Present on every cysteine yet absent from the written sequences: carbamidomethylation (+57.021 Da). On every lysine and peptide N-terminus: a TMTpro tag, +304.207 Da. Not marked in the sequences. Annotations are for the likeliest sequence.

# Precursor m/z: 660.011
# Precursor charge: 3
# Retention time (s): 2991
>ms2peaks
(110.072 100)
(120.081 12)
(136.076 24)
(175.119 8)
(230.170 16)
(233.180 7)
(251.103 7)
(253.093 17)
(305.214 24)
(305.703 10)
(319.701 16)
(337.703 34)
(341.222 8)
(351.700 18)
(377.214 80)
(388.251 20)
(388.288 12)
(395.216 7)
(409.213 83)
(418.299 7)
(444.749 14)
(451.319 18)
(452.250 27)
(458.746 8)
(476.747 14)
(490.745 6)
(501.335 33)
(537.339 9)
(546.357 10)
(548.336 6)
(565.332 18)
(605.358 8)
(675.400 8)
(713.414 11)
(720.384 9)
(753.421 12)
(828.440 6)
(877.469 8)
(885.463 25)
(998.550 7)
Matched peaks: y3 (713.414), y4 (828.440), y5 (885.463), y6 (998.550), b1 (452.250), b2 (565.332), b3(2+) (351.700), b4(2+) (409.213), b5(2+) (490.745), b2-CH4SO (501.335), b4-CH4SO (753.421), a2 (537.339), int HD (253.093), int DK (548.336), int GDK (605.358), int GDKD (720.384), Imm-H (110.072), Imm-F (120.081), Imm-Y (136.076), intact tag (305.214)
Peptide: M[+15.9949]LHDYIGDKDF (prob. 99%)
Modified residues: oxidation on M1
Elemental formula: C77[13C]14H138N16[15N]4O26S
Monoisotopic mass: 1977.0163 Da
Intensity explained: 59%
Cleavages seen: 8 of 10
Precursor neutral mass: 1977.011 Da

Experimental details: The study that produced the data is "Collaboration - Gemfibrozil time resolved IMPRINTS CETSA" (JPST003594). Derived from Homo sapiens. Sample conditions: strain: PC3; fraction: 12. For digestion, trypsin was used. Setup: Q Exactive, HCD.